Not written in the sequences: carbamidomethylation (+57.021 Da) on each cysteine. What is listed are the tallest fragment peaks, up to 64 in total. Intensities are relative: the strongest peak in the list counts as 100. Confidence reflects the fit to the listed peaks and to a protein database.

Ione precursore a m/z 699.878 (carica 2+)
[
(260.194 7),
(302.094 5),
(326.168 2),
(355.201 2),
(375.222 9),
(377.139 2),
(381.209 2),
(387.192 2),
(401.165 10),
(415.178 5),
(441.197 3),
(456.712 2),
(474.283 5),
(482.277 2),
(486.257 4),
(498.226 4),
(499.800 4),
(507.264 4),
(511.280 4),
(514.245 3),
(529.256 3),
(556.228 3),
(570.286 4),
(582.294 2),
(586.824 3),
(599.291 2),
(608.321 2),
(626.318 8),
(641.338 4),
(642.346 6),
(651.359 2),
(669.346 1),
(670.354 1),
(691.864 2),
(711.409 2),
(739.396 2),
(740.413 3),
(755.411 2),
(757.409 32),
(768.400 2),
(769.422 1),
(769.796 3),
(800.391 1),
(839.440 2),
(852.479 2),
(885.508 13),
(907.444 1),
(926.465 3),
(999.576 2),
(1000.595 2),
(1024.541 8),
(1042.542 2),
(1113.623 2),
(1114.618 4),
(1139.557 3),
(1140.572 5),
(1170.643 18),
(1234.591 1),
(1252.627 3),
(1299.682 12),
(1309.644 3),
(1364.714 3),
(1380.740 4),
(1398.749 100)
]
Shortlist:
  VEGDLKGPEVDIK | 50%
  VEGDLKGPEVDLK | 50%
Leucine and isoleucine cannot be told apart here.
Observed mass: 1397.741 Da
Ion assignments for the first candidate:
- 260.19: y2
- 375.22: y3
- 401.17: b4
- 441.20: int PEVD
- 474.28: y4
- 486.26: a5
- 499.80: y9++
- 514.25: b5
- 570.29: b11++
- 641.34: y12-H2O++
- 642.35: b6
- 739.40: y7-H2O
- 757.41: y7
- 885.51: y8
- 907.44: b9-H2O
- 1024.54: b10
- 1113.62: y10
- 1139.56: b11
- 1170.64: y11
- 1252.63: b12
- 1299.68: y12
- 1398.75: prec

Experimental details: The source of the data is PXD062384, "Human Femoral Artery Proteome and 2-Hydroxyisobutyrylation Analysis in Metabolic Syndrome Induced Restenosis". Taxonomy: Homo sapiens. The digest was prepared with trypsin. What were the spectra measured on? timsTOF Pro. The software merged each recognised isotope cluster into one peak at charge 1.